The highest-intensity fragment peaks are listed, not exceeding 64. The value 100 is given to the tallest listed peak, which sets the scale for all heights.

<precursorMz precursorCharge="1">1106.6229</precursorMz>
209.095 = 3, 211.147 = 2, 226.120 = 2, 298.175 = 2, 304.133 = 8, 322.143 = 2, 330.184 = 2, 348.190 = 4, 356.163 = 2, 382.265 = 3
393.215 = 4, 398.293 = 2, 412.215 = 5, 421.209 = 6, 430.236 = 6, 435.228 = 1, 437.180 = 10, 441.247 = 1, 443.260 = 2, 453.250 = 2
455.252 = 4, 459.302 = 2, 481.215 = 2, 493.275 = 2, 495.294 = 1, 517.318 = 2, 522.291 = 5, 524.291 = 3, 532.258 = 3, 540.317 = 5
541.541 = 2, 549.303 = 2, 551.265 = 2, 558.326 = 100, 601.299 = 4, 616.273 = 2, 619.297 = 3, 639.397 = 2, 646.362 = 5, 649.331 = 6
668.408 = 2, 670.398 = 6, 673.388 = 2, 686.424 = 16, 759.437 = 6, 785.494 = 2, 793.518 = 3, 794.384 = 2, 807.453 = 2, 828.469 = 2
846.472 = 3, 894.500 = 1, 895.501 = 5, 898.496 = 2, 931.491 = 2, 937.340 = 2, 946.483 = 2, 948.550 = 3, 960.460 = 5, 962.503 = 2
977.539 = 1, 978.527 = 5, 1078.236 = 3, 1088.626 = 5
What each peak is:
- y3, 348.190
- y5, 558.326
- y6, 686.424
- y7, 785.494
- y8, 948.550
- b3, 322.143
- b4, 421.209
- b5, 549.303
- b6, 646.362
- b7, 759.437
- b8, 846.472
- y4-H2O, 443.260
- y5-H2O, 540.317
- y6-H2O, 668.408
- b8-H2O, 828.469
- a4, 393.215
- prec-H2O, 1088.626
- int(PL), 211.147
- int(PLS), 298.175
- int(PLSN), 412.215
Call: GTYVKPLSNK
Probability correct: 0.99
Other possibilities: -
PTMs: none
Chemical formula: C50H83N13O15
Precursor error: +2.2 ppm
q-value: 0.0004
Protein: Peroxisomal acyl-coenzyme A oxidase 1 (ACOX1, Q15067)
Residues: 263-272
Observed mass: 1105.616 Da

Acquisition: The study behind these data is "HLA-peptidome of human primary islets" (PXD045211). The sample analysed here came from Homo sapiens. Conditions of this sample: material: pancreatic islets; clinical group: non-diabetic donor; treatment: none (untreated); extract: HLA class I-bound peptides (W6/32 immunoprecipitation). The peptides went into the measurement without being digested by a protease. The experiment used timsTOF SCP as its mass spectrometer.